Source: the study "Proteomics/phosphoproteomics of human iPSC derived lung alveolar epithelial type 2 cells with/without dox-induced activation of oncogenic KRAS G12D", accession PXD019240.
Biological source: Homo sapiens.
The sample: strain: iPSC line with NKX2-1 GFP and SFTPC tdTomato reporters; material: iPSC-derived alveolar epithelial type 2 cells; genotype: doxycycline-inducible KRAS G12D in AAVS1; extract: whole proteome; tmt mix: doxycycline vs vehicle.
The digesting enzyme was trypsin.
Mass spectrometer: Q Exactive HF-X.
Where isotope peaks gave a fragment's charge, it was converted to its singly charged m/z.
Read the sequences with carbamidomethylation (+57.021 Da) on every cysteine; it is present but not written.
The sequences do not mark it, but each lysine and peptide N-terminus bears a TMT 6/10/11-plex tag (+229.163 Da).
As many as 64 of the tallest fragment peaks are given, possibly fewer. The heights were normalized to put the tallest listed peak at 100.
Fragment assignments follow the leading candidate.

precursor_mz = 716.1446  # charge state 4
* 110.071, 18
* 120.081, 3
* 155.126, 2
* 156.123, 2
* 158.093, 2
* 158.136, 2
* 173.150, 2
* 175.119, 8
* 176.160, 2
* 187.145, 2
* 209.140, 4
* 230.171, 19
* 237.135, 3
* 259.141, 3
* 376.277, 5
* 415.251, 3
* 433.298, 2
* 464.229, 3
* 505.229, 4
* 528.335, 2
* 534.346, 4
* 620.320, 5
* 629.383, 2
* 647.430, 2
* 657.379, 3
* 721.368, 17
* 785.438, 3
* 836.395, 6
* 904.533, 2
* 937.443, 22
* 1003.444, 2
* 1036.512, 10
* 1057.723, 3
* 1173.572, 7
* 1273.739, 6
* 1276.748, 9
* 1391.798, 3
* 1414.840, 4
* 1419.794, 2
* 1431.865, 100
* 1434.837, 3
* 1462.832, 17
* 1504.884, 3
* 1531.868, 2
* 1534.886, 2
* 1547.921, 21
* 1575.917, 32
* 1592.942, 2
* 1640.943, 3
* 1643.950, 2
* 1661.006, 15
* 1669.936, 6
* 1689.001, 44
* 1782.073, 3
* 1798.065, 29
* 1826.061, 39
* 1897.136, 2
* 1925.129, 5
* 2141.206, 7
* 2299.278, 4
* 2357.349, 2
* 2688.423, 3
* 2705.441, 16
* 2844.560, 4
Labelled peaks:
1689.001 b8
1826.061 b9
1575.917 b7
1798.065 a9
937.443 y9
1547.921 a7
230.171 intact tag
110.071 imm H
1462.832 b6
721.368 y7
1661.006 a8
1036.512 y10
175.119 y1
1173.572 y11
2141.206 b12
836.395 y8
1925.129 b10
620.320 y6
505.229 b2
2299.278 b14
209.140 int. HV-28
464.229 y4
237.135 int. HV
259.141 y2-17
1434.837 a6
1897.136 a10
2357.349 y17
158.093 y1-17
904.533 b9-18^2+
Call: CDKEKNLLHVTDTGVGMTR - 0.99
PTMs: only the fixed ones
Elemental formula: C113[13C]12H212N31[15N]3O37S2
Calculated monoisotopic mass: 2860.5508 Da
Intensity explained: 63%
Backbone bonds with an ion: 12 of 18
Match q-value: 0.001
From protein: Endoplasmin (HSP90B1, P14625)
Location: 138-156